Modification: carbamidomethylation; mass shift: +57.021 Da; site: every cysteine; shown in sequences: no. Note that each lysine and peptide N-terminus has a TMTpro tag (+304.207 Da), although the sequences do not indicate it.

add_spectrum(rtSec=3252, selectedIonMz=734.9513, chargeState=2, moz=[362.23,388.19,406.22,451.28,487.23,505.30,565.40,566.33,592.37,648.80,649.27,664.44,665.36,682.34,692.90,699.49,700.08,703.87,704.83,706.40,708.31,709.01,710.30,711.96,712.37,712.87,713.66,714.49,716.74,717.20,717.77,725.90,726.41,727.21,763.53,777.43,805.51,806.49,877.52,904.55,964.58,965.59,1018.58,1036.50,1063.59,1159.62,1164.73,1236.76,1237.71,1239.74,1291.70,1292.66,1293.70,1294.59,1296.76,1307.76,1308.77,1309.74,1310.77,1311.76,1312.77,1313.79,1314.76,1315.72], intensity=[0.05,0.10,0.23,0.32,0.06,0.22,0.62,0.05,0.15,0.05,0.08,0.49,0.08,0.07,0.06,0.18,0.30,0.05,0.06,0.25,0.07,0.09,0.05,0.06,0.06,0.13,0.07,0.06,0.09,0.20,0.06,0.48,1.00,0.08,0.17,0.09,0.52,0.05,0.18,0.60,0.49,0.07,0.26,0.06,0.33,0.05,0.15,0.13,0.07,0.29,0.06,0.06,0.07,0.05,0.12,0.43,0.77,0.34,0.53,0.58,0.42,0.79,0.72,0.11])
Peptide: TVSNVVNK, probability 0.99
Mods: only the fixed ones | Formula: C52[13C]14H115N13[15N]4O19 | Calculated mass: 1467.8906 Da | Matched intensity: 43% | Bonds covered: 7 of 7 | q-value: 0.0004 | Precursor neutral mass: 1467.888 Da | Stretches of unproven order: none
Fragment ions: {"406.22": "b1", "451.28": "y1", "487.23": "b2-H2O", "505.30": "b2", "565.40": "y2", "566.33": "y2 isotope", "592.37": "b3", "664.44": "y3", "665.36": "y3 isotope", "706.40": "b4", "726.41": "parent-H2O++", "763.53": "y4", "777.43": "a5", "805.51": "b5", "806.49": "b5 isotope", "877.52": "y5", "904.55": "b6", "964.58": "y6", "965.59": "y6 isotope", "1018.58": "b7", "1063.59": "y7"}

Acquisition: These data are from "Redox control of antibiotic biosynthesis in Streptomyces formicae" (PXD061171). Sample species: Streptomyces formicae. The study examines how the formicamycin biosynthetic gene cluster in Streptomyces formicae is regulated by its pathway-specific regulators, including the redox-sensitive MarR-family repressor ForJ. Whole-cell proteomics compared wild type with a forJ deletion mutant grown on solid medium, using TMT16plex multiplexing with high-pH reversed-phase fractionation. The sample: material: whole-cell biomass; medium: SFM agar; time: 5 days growth. Protease used: trypsin. How were the spectra acquired? On Orbitrap Eclipse, using CID. Fragment masses are of low resolution, good to about 0.5 m/z.